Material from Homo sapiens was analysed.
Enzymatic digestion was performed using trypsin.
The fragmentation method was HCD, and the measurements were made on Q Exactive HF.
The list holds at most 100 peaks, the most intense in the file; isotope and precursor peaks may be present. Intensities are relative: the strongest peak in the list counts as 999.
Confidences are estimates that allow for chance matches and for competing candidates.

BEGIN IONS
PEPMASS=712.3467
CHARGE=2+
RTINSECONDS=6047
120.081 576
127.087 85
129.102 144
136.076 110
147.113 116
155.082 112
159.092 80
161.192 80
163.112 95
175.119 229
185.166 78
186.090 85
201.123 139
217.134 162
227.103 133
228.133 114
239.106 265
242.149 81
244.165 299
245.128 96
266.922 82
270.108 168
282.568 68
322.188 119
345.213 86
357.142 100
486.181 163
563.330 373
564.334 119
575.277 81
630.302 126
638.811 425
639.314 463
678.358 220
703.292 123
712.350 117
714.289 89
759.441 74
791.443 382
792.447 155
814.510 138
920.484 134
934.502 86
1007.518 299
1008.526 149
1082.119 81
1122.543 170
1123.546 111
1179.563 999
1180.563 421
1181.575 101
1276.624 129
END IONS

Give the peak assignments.
y1 175.119
y2 322.188
y4 563.330
y5 678.358
y6 791.443
y7 920.484
y8 1007.518
y9 1122.543
y10 1179.563
y11 1276.624
y11²⁺ 638.811
b2 245.128
y11-NH3²⁺ 630.302
a2 217.134
precursor²⁺ 712.350
internal PG-CO 127.087
internal PG 155.082
internal QL 242.149
internal PGD 270.108
internal PGDS 357.142
internal PGDSE 486.181
imm(F) 120.081
y4+i 564.334
y11²⁺+i 639.314
y6+i 792.447
y8+i 1008.526
y9+i 1123.546
y10+i 1180.563
y10+2i 1181.575

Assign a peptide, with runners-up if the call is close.
FPGDSEIDQLFR - firm, 99%

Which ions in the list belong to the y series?
y1, y2, y4, y5, y6, y7, y8, y9, y10 and y11.